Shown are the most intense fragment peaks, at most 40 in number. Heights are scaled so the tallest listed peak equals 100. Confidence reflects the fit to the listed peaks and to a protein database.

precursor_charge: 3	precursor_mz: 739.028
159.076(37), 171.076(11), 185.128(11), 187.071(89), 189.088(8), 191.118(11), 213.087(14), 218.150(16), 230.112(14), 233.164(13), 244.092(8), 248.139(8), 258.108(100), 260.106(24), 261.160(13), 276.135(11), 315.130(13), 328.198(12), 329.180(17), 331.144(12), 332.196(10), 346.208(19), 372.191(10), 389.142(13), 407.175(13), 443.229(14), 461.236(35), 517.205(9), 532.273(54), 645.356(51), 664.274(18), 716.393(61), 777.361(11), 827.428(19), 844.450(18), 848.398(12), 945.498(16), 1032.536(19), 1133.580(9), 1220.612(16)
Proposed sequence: DAAMQFIAFSTSTQALADQAK
Est. probability: 0.99
Mods: none; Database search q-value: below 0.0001; Taxon: Ruegeria pomeroyi; Observed mass: 2214.062 Da; Stretches of unproven order: D1-A2, M4-Q5, A20-K21
Matched peaks: a2 = 159.076 | int. ST-H2O = 171.076 | int. IA = 185.128 | b2 = 187.071 | int. ST = 189.088 | y2 = 218.150 | a3 = 230.112 | int. FI-CO = 233.164 | int. DQ = 244.092 | int. QF-CO = 248.139 | b3 = 258.108 | int. MQ = 260.106 | int. FI = 261.160 | int. QF = 276.135 | int. ADQ = 315.130 | y3-H2O = 328.198 | y3-NH3 = 329.180 | int. AMQ = 331.144 | int. FIA = 332.196 | y3 = 346.208 | int. MQF = 407.175 | y4-H2O = 443.229 | y4 = 461.236 | b5 = 517.205 | y5 = 532.273 | y6 = 645.356 | b6 = 664.274 | y7 = 716.393 | b7 = 777.361 | y8-NH3 = 827.428 | y8 = 844.450 | b8 = 848.398 | y9 = 945.498 | y10 = 1032.536 | y11 = 1133.580 | y12 = 1220.612

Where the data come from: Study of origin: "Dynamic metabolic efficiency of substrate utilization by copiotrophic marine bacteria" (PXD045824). Species in the dataset: Alteromonas macleodii and Ruegeria pomeroyi DSS-3. The sample: strain: DSS-3; material: cells; medium: acetate. The proteins had been digested by trypsin. Source instrument: Orbitrap Fusion.